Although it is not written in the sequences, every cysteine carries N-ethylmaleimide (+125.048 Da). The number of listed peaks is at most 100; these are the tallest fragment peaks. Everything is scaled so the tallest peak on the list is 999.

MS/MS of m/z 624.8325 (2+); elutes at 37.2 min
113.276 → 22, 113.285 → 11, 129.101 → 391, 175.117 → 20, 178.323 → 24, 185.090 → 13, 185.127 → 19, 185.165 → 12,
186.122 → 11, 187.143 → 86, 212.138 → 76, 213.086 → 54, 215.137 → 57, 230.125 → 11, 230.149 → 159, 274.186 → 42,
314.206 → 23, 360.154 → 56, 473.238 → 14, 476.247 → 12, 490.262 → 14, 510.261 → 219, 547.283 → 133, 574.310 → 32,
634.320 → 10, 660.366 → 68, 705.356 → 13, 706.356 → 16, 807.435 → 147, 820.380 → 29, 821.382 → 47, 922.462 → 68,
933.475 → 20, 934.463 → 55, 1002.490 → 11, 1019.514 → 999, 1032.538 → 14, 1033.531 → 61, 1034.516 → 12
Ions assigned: 175.117 (y1 +R), 274.186 (y2 +V), 490.262 (y4 +SE), 547.283 (y5 +G), 660.366 (y6 +I), 807.435 (y7 +F), 922.462 (y8 +D), 1019.514 (y9 +P), 510.261 (y9++), 574.310 (y10++ +K), 230.149 (b2 +TK), 473.238 (y4-NH3), 1002.490 (y9-NH3), 212.138 (b2-H2O), 185.090 (PD-CO internal), 213.086 (PD internal), 360.154 (PDF internal)
Interpretation: TKPDFIGSEVR
How sure: 0.99
Alternative assignments: none
PTMs: none
Molecular formula: C55H89N15O18
Calculated monoisotopic mass: 1247.6510 Da
Bond coverage: 9 of 10
Precursor neutral mass: 1247.650 Da
Order taken from the database: S8-E9
Apparently also in the isolation window: TIVIDASAGSGQK [z=2] - 215.137 (b2), 314.206 (b3), 476.247 (y5), 705.356 (y8), 820.380 (y9)

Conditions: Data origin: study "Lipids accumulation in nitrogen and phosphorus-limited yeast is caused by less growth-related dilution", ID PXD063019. Organisms in this study: Yarrowia lipolytica and Rhodotorula toruloides. The sample: strain: IFO0880; material: cells; method: label-free data-dependent acquisition, Orbitrap Fusion Lumos. Peptides were produced with trypsin as the protease. The spectra were recorded with HCD fragmentation.